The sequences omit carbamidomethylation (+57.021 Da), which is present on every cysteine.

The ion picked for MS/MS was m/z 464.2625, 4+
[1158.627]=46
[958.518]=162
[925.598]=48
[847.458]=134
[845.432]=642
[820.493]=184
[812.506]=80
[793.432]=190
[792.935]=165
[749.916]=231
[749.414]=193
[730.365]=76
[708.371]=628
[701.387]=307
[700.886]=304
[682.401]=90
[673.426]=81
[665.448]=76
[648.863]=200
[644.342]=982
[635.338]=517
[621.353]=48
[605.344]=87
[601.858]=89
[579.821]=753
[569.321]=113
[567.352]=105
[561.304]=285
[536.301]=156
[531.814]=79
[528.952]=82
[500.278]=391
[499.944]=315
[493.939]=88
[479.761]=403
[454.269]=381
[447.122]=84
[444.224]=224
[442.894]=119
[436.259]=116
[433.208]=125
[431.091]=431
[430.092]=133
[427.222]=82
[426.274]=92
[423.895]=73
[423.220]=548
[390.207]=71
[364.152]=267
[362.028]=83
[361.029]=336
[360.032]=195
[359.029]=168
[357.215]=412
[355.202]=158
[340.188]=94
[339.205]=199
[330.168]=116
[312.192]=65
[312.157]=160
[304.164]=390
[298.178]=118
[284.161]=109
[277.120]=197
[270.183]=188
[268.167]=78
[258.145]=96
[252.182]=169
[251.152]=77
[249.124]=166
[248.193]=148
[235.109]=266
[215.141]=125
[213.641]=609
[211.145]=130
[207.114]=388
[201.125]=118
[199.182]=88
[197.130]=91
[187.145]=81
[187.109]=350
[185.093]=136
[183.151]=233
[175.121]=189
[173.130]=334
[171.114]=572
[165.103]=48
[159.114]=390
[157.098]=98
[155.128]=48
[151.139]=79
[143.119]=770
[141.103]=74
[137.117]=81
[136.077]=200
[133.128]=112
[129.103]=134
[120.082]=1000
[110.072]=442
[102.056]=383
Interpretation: VAVSPLESLIHFKEER [very high, 99%]
PTMs: none | Intensity explained: 69% | Backbone bonds with an ion: 14 of 15 | Organism: Homo sapiens | Order not fixed by the main ion series: V1-A2
Labelled peaks:
102.056: imm. E
110.072: imm. H
120.082: imm. F
143.119: a(2)
157.098: int(SP-CO)
159.114: int(VS-CO)
171.114: b(2)
173.130: int(SL-CO)
175.121: y(1)
183.151: int(PL-CO)
185.093: int(SP)
187.109: int(VS)
201.125: int(SL)
211.145: int(PL)
251.152: int(IH)
258.145: int(KE)
270.183: b(3)
284.161: int(VSP)
298.178: int(SPL)
304.164: y(2)
312.157: int(LES-H2O)
330.168: int(LES)
339.205: b(4)-H2O
340.188: int(PLE)
355.202: int(AVSP)
357.215: b(4)
423.220: y(6)^2+
426.274: a(5)
427.222: int(SPLE)
433.208: y(3)
436.259: b(5)-H2O
454.269: b(5)
479.761: y(7)^2+
499.944: y(12)^3+
500.278: y(12)^3+ 13C
528.952: y(13)^3+
536.301: y(8)^2+
561.304: y(4)
567.352: b(6)
579.821: y(9)^2+
635.338: y(10)-H2O^2+
644.342: y(10)^2+
700.886: y(11)^2+
701.387: y(11)^2+ 13C
708.371: y(5)
749.414: y(12)^2+
749.916: y(12)^2+ 13C
792.935: y(13)^2+
793.432: y(13)^2+ 13C
845.432: y(6)
958.518: y(7)
1158.627: y(9)

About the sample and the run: Species: Homo sapiens. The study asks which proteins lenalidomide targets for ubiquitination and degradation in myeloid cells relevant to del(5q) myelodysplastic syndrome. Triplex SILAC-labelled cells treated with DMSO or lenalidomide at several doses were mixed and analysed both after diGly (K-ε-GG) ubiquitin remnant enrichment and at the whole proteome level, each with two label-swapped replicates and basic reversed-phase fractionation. Sample conditions: extract: whole proteome; method: triplex SILAC (light/medium/heavy), basic reversed-phase fractionation, Q Exactive; silac mix: light DMSO, medium lenalidomide 1 uM, heavy lenalidomide 10 uM; fraction: 19. Digestion protease: trypsin. Fragmentation was done with HCD.